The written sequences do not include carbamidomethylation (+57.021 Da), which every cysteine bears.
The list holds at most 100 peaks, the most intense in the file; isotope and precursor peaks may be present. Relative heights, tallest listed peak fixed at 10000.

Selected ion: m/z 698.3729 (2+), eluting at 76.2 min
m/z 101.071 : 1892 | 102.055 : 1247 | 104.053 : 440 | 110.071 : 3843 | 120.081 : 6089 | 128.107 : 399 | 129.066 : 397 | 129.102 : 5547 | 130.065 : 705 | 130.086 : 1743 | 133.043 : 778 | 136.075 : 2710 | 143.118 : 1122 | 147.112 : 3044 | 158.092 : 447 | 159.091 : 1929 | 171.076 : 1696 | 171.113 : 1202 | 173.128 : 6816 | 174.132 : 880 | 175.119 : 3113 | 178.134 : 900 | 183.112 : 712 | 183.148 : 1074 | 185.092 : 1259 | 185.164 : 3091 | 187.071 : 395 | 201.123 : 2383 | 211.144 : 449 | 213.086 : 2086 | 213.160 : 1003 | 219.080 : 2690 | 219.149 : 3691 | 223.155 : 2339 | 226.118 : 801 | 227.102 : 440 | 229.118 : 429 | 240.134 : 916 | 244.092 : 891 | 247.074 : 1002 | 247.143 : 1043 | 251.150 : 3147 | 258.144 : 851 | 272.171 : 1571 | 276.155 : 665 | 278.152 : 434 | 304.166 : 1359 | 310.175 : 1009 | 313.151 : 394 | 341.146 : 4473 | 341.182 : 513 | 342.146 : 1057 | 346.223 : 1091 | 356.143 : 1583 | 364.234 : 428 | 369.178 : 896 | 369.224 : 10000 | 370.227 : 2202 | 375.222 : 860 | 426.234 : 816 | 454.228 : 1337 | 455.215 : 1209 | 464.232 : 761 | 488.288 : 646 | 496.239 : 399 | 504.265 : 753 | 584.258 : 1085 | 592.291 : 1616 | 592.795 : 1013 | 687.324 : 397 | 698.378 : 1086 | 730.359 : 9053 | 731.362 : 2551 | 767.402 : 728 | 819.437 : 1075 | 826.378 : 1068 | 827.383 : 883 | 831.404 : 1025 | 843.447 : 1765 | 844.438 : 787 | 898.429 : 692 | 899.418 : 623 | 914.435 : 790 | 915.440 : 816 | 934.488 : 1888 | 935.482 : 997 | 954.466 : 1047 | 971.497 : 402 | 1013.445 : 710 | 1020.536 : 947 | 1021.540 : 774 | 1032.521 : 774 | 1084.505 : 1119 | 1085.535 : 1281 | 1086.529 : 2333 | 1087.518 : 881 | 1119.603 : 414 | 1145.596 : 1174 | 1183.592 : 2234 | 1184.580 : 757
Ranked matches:
#1 LVPDQLPEEVEK [secure]
Modified residues: none
Theoretical neutral mass: 1394.7293 Da
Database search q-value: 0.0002
Protein: CNDP2 (MEDL_25070, A0A8S3RNF2)
Position in protein: 313-324
Protein's organism: Mytilus edulis
Measured neutral mass: 1394.731 Da
Order not fixed by the main ion series: L1-V2, P7-E8
What each peak is:
101.071,imm Q
102.055,imm E
129.102,y1-H2O
130.086,y1-NH3
147.112,y1
185.164,a2
213.160,b2
258.144,y2-H2O
276.155,y2
341.146,int(PDQ)
342.146,int(PDQ) iso1
356.143,int(PEE)
375.222,y3
454.228,int(PDQL)
455.215,int(PEEV)
504.265,y4
584.258,int(PEEVE)
592.291,y10(2+)
592.795,y10(2+) iso1
730.359,y6
731.362,y6 iso1
843.447,y7
954.466,y8-NH3
971.497,y8
1086.529,y9
1183.592,y10

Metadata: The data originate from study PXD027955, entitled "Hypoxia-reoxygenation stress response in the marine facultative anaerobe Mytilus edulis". The sample is from Mytilus edulis. The study tests how isolated mitochondria of the blue mussel respond to acute hypoxia-reoxygenation stress (10 min anoxia then 15 min reoxygenation) compared with normoxic controls. Enriched mitochondrial phosphoproteins were analysed by label-free LC-MS/MS in five biological replicates per condition. Recorded for this sample: material: digestive gland mitochondria; extract: phosphoprotein enrichment; treatment: hypoxia-reoxygenation (10 min anoxia, 15 min reoxygenation). Digestion was done with trypsin. The instrument in this experiment was Q Exactive.